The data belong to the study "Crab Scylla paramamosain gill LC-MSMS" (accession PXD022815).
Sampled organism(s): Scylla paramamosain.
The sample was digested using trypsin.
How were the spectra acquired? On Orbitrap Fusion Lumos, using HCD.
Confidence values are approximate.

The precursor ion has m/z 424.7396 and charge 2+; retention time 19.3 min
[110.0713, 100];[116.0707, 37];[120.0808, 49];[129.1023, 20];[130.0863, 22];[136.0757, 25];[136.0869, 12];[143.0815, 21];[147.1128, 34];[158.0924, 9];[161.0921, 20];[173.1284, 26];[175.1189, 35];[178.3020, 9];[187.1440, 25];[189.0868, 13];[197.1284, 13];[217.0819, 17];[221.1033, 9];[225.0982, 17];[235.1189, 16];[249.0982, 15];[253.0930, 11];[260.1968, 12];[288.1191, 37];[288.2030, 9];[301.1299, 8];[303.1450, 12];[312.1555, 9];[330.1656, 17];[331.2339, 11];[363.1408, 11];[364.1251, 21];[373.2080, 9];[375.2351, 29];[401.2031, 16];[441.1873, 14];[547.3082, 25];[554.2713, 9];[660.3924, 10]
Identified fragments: 147.1128: y1 +K; 260.1968: y2 +I; 331.2339: y3 +A; 547.3082: y5 +TD; 660.3924: y6 +I; 189.0868: b2 +ST; 129.1023: y1-H2O; 130.0863: y1-NH3; 161.0921: a2
Peptide candidates:
1. STITDAIK (99%)
Molecular formula: C36H65N9O14
Calculated monoisotopic mass: 847.4651 Da
Intensity explained: 20%
Bonds covered: 5 of 7
Source protein: Transferrin-like domain-containing protein (O3P69_000894, A0AAW0UVA1)
Cleavage: one end was not made by the enzyme